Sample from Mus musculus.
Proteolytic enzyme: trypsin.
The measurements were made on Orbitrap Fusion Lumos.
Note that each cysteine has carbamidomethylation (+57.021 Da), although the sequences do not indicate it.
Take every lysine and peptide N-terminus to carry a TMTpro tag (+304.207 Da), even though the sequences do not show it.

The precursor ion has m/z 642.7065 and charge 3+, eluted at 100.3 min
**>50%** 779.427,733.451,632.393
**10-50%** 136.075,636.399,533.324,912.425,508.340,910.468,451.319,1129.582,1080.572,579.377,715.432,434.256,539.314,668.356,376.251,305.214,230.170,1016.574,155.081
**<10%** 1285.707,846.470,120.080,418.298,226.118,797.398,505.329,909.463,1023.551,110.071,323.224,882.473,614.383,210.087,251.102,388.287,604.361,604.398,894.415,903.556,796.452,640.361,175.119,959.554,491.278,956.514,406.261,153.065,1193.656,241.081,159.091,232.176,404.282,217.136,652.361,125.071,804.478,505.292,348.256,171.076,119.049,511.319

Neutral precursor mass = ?
1925.098 Da, i.e. (m/z − 1.00728) × 3.

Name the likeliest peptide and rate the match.
1. EVVM(ox)MIGLPGAGK: 0.99

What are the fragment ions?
{"y1": 451.319, "y2": 508.340, "y3": 579.377, "y4": 636.399, "y5": 733.451, "y7": 903.556, "b1": 434.256, "b2": 533.324, "b3": 632.393, "b4": 779.427, "b5": 910.468, "b6": 1023.551, "b7": 1080.572, "b8": 1193.656, "b3-H2O": 614.383, "b4-CH4SO": 715.432, "b5-CH4SO": 846.470, "b6-CH4SO": 959.554, "b7-CH4SO": 1016.574, "a1": 406.261, "a2": 505.329, "a3": 604.398, "a5": 882.473, "int PG": 155.081, "int PGA": 226.118, "whole tag": 305.214}

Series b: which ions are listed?
b1, b2, b3, b4, b5, b6, b7 and b8.